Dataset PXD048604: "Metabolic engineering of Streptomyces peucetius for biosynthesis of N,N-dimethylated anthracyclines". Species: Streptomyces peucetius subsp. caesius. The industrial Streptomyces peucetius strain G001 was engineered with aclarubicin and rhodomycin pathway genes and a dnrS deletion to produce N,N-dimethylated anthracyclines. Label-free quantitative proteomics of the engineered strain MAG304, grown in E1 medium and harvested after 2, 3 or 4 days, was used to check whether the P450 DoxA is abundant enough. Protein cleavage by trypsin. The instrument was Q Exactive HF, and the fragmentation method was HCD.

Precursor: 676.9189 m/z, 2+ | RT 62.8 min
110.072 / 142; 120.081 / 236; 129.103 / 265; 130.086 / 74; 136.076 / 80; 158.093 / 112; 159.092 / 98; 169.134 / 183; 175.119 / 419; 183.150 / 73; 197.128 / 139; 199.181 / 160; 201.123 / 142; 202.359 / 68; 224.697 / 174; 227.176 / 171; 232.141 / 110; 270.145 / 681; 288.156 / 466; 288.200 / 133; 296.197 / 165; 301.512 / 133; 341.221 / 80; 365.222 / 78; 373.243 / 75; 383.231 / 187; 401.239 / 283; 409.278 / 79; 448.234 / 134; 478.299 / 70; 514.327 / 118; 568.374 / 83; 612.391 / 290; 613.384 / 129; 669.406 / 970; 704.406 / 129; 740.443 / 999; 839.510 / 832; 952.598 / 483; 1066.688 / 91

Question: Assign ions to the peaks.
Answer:
mz,ion
175.119,y1
232.141,y2
612.391,y6
669.406,y7
740.443,y8
839.510,y9
952.598,y10
288.156,b3
401.239,b4
514.327,b5
158.093,y1-NH3
270.145,b3-H2O
383.231,b4-H2O
373.243,a4
199.181,int(LL-CO)
201.123,int(SL)
227.176,int(LL)
341.221,int(LVAG)

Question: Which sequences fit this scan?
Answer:
- SSLLLVAGPLGIGR | 0.98

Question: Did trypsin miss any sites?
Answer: No site was missed.